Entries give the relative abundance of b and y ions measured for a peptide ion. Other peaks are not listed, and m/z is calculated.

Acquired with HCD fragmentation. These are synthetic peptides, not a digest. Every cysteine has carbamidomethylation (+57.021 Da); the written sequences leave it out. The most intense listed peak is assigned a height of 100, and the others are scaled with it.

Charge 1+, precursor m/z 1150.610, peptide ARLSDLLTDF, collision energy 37
228.1455 17 b2
281.1132 3 y2
341.2296 4 b3
428.2616 5 b4
543.2885 100 b5
656.3726 7 b6
769.4567 4 b7
870.5043 6 b8
985.5313 44 b9

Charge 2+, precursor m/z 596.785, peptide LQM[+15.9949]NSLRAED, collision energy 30
134.0448 9 y1
242.1499 61 b2
389.1853 9 b3
476.2137 12 y8^2+
490.2256 21 y4
530.2662 17 b9^2+
540.2429 22 y9^2+
603.3097 18 y5
690.3417 24 y6
804.3846 40 y7
951.4200 100 y8

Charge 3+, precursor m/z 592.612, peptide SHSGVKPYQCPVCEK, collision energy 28
147.1128 15 y1
225.0982 81 b2
276.1554 4 y2
312.1302 10 b3
316.6573 2 y5^2+
347.1876 2 b7^2+
369.1517 2 b4
396.6726 1 y6^2+
428.7192 4 b8^2+
436.1860 9 y3
460.7019 1 y7^2+
468.2201 9 b5
492.7485 4 b9^2+
535.2545 3 y4
572.7639 8 b10^2+
590.7599 11 y9^2+
596.3151 3 b6
621.2902 1 b11^2+
632.3073 18 y5
654.8074 10 y10^2+
670.8244 3 b12^2+
704.3416 3 y11^2+
732.8524 23 y12^2+
750.8398 2 b13^2+
776.3683 100 y13^2+
792.3379 12 y6
815.3610 3 b14^2+
856.4312 2 b8
920.3964 5 y7
984.4897 1 b9
1083.4598 2 y8
1180.5126 19 y9

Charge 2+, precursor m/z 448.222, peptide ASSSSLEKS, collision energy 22
106.0499 15 y1
159.0764 45 b2
234.1448 15 y2
246.1084 2 b3
333.1405 2 b4
363.1874 8 y3
369.1874 13 y7^2+
395.7007 7 b8^2+
412.7034 12 y8^2+
476.2715 8 y4
533.2566 2 b6
563.3035 22 y5
650.3356 26 y6
662.2991 7 b7
737.3676 100 y7
824.3996 27 y8

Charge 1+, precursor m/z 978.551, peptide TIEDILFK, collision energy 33
147.1128 12 y1
215.1390 41 b2
294.1812 35 y2
344.1816 11 b3
407.2653 46 y3
459.2086 100 b4
520.3494 20 y4
572.2926 48 b5
635.3763 15 y5
685.3767 11 b6
764.4189 11 y6